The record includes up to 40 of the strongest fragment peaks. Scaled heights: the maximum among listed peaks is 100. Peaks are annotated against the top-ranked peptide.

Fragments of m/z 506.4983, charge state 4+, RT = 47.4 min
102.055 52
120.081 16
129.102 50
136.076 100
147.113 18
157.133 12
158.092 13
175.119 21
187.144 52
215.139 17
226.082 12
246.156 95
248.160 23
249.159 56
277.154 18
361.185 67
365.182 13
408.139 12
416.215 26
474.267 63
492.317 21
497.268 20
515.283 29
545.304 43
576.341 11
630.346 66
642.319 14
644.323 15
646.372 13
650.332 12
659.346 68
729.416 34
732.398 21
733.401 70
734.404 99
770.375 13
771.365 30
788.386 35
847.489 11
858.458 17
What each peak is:
m/z 147.113: y1+ +K
m/z 492.317: y9++
m/z 408.139: b3+ +YDE
m/z 129.102: y1-H2O+
m/z 576.341: y11-H2O++
m/z 102.055: immonium E
m/z 136.076: immonium Y
Best match: YDEMADEADPVKKEAIAK (very weak, 30%) or YDEMADEADPVKKEALAK (very weak, 30%)
Mass alone cannot separate the I and L versions.
Further peaks fit a co-eluting peptide: TIKSEAVENAIDAR/3 at m/z 506.27, with y1+ 175.119, b2+ 215.139, y2+ 246.156, y3+ 361.185, y4+ 474.267, y5+ 545.304, b6+ 630.346, y6+ 659.346, b7+ 729.416, y7+ 788.386, b8+ 858.458

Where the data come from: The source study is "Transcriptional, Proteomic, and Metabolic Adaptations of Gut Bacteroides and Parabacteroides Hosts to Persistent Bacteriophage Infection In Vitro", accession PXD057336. The sample was digested using trypsin. Spectra were acquired by HCD fragmentation; the instrument was Orbitrap Exploris 480.